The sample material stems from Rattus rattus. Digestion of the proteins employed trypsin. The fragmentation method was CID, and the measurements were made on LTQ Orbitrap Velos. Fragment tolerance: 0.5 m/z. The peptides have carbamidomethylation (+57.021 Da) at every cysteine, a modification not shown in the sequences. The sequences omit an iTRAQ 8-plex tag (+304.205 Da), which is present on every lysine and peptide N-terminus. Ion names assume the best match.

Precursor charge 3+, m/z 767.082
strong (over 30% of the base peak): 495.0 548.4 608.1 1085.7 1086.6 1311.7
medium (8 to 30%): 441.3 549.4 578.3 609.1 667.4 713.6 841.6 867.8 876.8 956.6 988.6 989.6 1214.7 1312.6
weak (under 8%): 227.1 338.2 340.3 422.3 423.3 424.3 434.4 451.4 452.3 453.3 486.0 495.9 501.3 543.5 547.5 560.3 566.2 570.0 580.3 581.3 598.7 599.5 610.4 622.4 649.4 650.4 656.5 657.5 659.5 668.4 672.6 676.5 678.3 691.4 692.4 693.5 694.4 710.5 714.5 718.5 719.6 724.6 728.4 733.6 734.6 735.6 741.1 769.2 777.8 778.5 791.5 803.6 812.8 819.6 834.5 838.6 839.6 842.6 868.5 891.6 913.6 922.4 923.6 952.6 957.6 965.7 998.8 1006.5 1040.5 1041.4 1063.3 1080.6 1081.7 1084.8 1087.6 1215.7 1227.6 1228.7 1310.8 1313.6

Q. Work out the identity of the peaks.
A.
y9^2: 608.1
b8: 1085.7
y7^2: 495.0
y2: 548.4
b8+i: 1086.6
b10: 1311.7
y7: 988.6
b10+i: 1312.6
y2+i: 549.4
b15^2: 876.8
y9: 1214.7
b7: 956.6
b15-H2O^2: 867.8
y7+i: 989.6
b3: 578.3
y1: 451.4
y9+i: 1215.7
b7+i: 957.6
y5: 834.5
b3-H2O: 560.3
y3: 676.5
y3-NH3: 659.5
b5-H2O: 728.4
y6: 891.6

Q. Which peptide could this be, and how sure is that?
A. EGSPAPLEPEPGASQPK, 0.99

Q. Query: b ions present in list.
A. b3, b7, b8, b10 and b15.

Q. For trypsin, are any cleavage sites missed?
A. Zero.

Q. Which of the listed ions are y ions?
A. y1, y2, y3, y5, y6, y7 and y9.

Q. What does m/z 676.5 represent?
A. That's y3 at m/z 676.5, in other words the last 3 residues (QPK), charge 1+.